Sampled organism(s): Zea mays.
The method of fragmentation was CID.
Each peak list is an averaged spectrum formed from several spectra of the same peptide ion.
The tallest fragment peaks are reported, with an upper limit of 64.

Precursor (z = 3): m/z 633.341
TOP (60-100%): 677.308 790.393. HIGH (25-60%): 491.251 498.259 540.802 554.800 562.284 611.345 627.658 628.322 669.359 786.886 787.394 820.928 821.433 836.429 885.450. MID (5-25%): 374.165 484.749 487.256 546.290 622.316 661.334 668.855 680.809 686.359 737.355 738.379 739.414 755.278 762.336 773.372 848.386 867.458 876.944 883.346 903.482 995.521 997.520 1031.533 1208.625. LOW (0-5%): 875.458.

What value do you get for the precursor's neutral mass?
Neutral mass: 1897.001 Da; formula: (m/z − 1.00728) × 3.

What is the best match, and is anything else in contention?
KENRPLEQIIDASTQR
Assignment confidence: 99%

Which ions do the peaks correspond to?
677.308 is y6, 790.393 is y7, 498.259 is b8²⁺, 554.800 is b9²⁺, 885.450 is y15²⁺, 627.658 is parent-NH3³⁺, 821.433 is y14²⁺ M+1, 611.345 is b10²⁺, 562.284 is y5, 628.322 is y11-H2O²⁺, 669.359 is b11²⁺ M+1, 820.928 is y14²⁺, 491.251 is y4, 668.855 is b11²⁺, 995.521 is b8, 903.482 is y8, 867.458 is b7, 876.944 is y15-NH3²⁺, 546.290 is b9-NH3²⁺, 1031.533 is y9, 773.372 is y7-NH3

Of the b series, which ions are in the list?
b7, b8, b9, b10 and b11.

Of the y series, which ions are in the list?
y4, y5, y6, y7, y8, y9, y14 and y15.

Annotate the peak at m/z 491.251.
That's y4 at m/z 491.251, in other words the last 4 residues (STQR), charge 1+.